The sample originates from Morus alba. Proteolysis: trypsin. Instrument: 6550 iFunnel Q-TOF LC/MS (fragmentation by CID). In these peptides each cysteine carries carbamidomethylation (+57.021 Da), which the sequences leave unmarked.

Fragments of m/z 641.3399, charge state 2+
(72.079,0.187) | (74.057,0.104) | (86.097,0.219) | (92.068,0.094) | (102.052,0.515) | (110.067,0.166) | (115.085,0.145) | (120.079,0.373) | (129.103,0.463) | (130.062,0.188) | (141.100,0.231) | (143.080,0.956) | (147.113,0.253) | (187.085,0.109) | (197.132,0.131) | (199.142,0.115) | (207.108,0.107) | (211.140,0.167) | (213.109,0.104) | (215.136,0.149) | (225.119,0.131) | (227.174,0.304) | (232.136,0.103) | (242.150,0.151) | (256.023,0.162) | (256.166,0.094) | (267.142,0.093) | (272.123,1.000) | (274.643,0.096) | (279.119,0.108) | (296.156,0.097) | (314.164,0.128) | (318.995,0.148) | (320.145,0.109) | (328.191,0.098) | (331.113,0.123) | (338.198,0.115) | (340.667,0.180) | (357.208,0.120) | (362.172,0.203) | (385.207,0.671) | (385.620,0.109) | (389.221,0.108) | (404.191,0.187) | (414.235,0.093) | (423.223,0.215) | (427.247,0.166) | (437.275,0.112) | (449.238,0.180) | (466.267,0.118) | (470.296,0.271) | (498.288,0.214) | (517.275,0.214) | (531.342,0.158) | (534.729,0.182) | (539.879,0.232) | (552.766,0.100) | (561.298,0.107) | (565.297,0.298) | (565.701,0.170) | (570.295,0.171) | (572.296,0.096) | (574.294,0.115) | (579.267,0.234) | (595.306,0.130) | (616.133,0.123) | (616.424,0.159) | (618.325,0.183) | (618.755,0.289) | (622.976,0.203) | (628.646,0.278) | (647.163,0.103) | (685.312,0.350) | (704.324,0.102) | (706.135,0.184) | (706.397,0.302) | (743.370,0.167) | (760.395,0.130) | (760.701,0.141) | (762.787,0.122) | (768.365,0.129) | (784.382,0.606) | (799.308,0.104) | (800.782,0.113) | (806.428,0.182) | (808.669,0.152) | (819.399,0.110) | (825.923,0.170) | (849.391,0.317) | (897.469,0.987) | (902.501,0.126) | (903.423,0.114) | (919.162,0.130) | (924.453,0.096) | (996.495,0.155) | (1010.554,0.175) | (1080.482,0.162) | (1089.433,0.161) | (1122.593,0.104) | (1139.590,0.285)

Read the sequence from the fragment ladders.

Precursor (2+) at m/z 641.3399: neutral mass 1280.665 Da.

Here is the y series, read from the C-terminus and starting from water plus a proton (19.018):
y1 147.113: +128.095 = K
y3 423.223: +276.110 = a gap that may be E + F (this step gives no order)
y4 570.295: +147.072 = F
y5 685.312: +115.017 = D
y6 784.382: +99.070 = V
y7 897.469: +113.087 = L/I
y8 1010.554: +113.085 = L/I
y9 1139.590: +129.036 = E
From the last y ion up to MH+: 142.08 = a gap consistent with A + A

The b ions, taken from the N-terminus, build up from a proton (1.007):
b2 143.080: +142.073 = a gap consistent with A + A
b3 272.123: +129.043 = E
b4 385.207: +113.084 = L/I
b5 498.288: +113.081 = L/I

These steps get as far as [142.073]ELLVDF[276.110]K, leaving the gaps open. L stands for leucine or isoleucine, which have the same mass.

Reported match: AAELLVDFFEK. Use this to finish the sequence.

142.073 = AA (calculated 142.074)
276.110 = FE (calculated 276.111)
The whole peptide comes to 1280.665 Da, against 1280.665 measured.

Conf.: 99%
Marked peaks:
72.079: V immonium
86.097: L/I immonium
115.085: a2
120.079: F immonium
129.103: y1-H2O
143.080: b2
147.113: y1
272.123: b3
362.172: VDF internal
385.207: b4
423.223: y3
449.238: y7^2
470.296: a5
498.288: b5
561.298: y9-H2O^2
570.295: y4
685.312: y5
784.382: y6
897.469: y7
1010.554: y8
1139.590: y9